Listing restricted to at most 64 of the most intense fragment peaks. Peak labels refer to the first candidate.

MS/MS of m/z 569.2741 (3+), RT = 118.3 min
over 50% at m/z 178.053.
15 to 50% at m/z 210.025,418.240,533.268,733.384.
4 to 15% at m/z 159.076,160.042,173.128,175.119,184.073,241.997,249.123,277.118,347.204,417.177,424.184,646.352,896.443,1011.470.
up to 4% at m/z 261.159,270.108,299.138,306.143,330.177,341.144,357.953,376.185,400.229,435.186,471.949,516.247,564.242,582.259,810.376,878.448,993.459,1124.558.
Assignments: 159.076 = b2 | 175.119 = y1 | 249.123 = FE-CO internal | 261.159 = FL internal | 277.118 = FE internal | 306.143 = b3 | 330.177 = y3-NH3 | 347.204 = y3 | 376.185 = FLD internal | 400.229 = y4-H2O | 417.177 = b4-H2O | 418.240 = y4 | 424.184 = FEF internal | 435.186 = b4 | 516.247 = y5-NH3 | 533.268 = y5 | 564.242 = b5-H2O | 582.259 = b5 | 646.352 = y6 | 733.384 = y7 | 810.376 = b7 | 878.448 = y8-H2O | 896.443 = y8 | 993.459 = y9-H2O | 1011.470 = y9 | 1124.558 = y10
Suggested sequence: SAFEFLDYSLDATAR
Confidence in the match: near certain
Modifications: none; Chemical formula: C77H112N18O26; Calculated mass: 1704.7995 Da; Precursor mass error: +0.6 ppm; Bond coverage: 12 of 14; Source protein: Apolipoprotein B-100 (apoba, A0A1S3SQ44); Position in protein: 2731-2745; Neutral mass: 1704.800 Da; Order not fixed by the main ion series: S1-A2, T13-A14

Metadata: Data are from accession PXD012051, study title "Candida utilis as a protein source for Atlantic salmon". The sample was obtained from Salmo salar. Experimental condition: material: blood plasma. Enzymatic digestion was performed using trypsin. Mass spectrometer: Q Exactive.